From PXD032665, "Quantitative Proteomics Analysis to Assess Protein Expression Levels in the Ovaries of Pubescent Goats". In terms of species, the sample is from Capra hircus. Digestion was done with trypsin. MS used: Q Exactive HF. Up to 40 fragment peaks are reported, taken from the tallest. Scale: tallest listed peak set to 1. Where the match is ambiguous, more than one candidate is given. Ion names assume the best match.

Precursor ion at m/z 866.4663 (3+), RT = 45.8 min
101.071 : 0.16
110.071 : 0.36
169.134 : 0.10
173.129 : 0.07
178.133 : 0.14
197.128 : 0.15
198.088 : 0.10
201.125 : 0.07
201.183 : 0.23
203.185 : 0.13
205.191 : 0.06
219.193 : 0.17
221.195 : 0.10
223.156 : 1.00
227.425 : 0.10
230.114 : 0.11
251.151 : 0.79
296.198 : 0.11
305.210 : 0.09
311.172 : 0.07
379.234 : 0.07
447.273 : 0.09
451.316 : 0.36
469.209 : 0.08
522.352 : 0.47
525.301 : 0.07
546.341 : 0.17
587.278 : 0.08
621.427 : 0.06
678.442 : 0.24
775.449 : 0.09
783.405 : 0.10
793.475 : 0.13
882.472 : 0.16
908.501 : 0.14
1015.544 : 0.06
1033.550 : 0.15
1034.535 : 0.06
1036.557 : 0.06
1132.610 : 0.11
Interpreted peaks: 101.071 Imm-Q, 110.071 Imm-H, 169.134 internal PV-CO, 173.129 internal VT-CO, 197.128 internal PV, 201.125 internal VT, 223.156 a2+, 230.114 internal TQ, 251.151 b2+, 296.198 internal PVV, 447.273 b4+, 451.316 y1+, 522.352 y2+, 525.301 internal PVVTQ, 546.341 b5+, 621.427 y3+, 678.442 y4+, 775.449 b7+, 793.475 y5+, 908.501 y6+, 1015.544 b10-H2O+, 1033.550 b10+, 1036.557 y7+, 1132.610 b11+
Top hit: HIPVVTQGSNVQSLTQDDGVAK[iTRAQ8plex], probability 99%
Modified residues: an iTRAQ 8-plex tag on K22; Molecular formula: C104[13C]7H185N32[15N]O38; Monoisotopic mass: 2596.3763 Da; Measured neutral mass: 2596.377 Da; Residues the ladder does not order: H1-I2, P3-V4, T6-Q7, G8-N10, Q12-T15